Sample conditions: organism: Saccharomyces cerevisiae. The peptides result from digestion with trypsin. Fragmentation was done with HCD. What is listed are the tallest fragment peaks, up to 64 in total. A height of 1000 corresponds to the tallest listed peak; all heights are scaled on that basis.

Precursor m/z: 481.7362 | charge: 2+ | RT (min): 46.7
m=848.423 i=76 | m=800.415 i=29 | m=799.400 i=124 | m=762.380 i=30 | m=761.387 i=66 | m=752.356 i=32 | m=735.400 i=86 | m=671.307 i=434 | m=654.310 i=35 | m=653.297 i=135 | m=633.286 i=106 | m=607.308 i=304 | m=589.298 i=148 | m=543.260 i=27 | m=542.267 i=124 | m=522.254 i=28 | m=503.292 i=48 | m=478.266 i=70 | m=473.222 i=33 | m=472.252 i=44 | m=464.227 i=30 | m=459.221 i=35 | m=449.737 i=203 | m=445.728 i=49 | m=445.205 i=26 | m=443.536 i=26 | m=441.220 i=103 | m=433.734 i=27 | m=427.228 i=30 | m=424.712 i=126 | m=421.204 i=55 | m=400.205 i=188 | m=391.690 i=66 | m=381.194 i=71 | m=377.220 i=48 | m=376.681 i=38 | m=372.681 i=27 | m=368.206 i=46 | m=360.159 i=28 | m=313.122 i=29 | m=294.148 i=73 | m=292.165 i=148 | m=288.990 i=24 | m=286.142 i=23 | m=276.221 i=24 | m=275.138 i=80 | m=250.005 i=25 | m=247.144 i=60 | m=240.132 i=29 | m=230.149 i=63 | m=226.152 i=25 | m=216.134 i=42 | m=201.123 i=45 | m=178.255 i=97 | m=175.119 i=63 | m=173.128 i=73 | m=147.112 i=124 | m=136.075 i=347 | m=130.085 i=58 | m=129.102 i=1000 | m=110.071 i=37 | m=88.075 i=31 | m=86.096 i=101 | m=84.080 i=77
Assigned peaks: 147.112 [y1], 294.148 [y2], 441.220 [y3], 542.267 [y4], 671.307 [y5], 799.400 [y6], 400.205 [y6^2], 292.165 [b2], 421.204 [b3], 522.254 [b4], 129.102 [y1-H2O], 130.085 [y1-NH3], 230.149 [y2-CH4SO], 377.220 [y3-CH4SO], 478.266 [y4-CH4SO], 607.308 [y5-CH4SO], 653.297 [y5-H2O], 735.400 [y6-CH4SO], 368.206 [y6-CH4SO^2], 391.690 [y6-NH3^2], 275.138 [b2-NH3], 752.356 [b6-CH4SO], 449.737 [p-CH4SO^2], 473.222 [p-NH3^2], 84.080 [imm K-NH3], 136.075 [imm Y]
Putative peptide: YKETFM[Oxidation]K
Probability correct: 0.99
Modifications: oxidation on M6; Theoretical neutral mass: 961.4579 Da; Share of listed intensity explained: 69%; Neutral mass: 961.458 Da; Stretches of unproven order: none